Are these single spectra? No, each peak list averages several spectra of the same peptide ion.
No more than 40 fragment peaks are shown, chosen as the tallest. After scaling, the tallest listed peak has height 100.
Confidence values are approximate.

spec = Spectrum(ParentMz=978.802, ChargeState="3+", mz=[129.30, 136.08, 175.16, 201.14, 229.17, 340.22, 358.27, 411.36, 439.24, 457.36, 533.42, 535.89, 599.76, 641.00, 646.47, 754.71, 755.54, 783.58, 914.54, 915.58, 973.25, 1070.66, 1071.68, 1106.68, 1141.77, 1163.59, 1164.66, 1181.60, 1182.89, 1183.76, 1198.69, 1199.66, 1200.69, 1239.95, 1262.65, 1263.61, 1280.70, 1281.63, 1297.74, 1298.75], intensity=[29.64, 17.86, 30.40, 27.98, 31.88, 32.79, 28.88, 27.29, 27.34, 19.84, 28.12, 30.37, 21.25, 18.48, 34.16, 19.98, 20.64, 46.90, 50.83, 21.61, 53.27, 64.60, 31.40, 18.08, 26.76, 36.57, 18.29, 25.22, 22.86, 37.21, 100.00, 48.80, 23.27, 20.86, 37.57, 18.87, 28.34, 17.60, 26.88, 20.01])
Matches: {"EPMVIGHEC[Carbamidomethyl]AGVVEEVGAGVMHLSVGDR": "99%"}
Monoisotopic mass: 2933.3834 Da
Bond coverage: 14 of 27
Fragment ions: 1198.69 is y(12) | 1070.66 is y(10) | 973.25 is precursor-H2O 3+ | 914.54 is y(8) | 1199.66 is y(12) isotope | 783.58 is y(7) | 1262.65 is b(12)-H2O | 1163.59 is b(11)-H2O | 646.47 is y(6) | 340.22 is b(3)-H2O | 229.17 is b(4) 2+ | 1071.68 is y(10) isotope | 175.16 is y(1) | 535.89 is y(10) 2+ | 358.27 is b(3) | 1280.70 is b(12) | 533.42 is y(5) | 439.24 is b(4)-H2O | 1297.74 is y(13) | 1141.77 is y(11) | 1181.60 is b(11) | 915.58 is y(8) isotope | 1239.95 is y(24) 2+ | 1298.75 is y(13) isotope | 754.71 is b(14) 2+ | 457.36 is b(4) | 1263.61 is b(12)-H2O isotope | 641.00 is b(12) 2+ | 1164.66 is b(11)-H2O isotope | 1106.68 is b(10)-H2O | 1281.63 is b(12) isotope

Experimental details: Organism(s): Zea mays. Fragmented using HCD. Fragment tolerance: 0.5 m/z.